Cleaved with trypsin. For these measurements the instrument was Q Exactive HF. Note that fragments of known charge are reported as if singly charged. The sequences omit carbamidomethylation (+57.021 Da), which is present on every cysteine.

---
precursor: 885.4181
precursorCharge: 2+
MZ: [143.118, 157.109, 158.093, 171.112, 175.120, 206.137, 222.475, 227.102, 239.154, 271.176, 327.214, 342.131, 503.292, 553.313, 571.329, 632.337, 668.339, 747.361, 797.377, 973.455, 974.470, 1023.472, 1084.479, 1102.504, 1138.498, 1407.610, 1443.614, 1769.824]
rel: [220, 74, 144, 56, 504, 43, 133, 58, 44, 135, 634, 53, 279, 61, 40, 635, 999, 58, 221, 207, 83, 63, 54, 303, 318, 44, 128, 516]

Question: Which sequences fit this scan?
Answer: AVRPEDEPEDESQLR 99%

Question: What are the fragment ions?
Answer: 668.34 -> b6 | 632.34 -> y5 | 327.21 -> b3 | 1769.82 -> prec | 175.12 -> y1 | 1138.50 -> b10 | 1102.50 -> y9 | 503.29 -> y4 | 797.38 -> b7 | 143.12 -> a2 | 973.46 -> y8 | 158.09 -> y1-NH3 | 271.18 -> y2-NH3 | 1443.61 -> y12 | 157.11 -> y1-H2O | 1023.47 -> b9 | 553.31 -> b5 | 747.36 -> y6 | 227.10 -> int. PE | 171.11 -> b2 | 1084.48 -> y9-H2O | 342.13 -> int. PED

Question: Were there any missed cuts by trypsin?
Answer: No missed sites.

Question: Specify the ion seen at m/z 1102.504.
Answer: The m/z 1102.504 peak is y9, meaning the last 9 residues (EPEDESQLR), charge 1+.

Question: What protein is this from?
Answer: DUF3835 domain-containing protein (SMACR_05774, A0A8S8ZNG6), residues 277 to 291.

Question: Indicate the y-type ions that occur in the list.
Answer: y1, y4, y5, y6, y8, y9 and y12.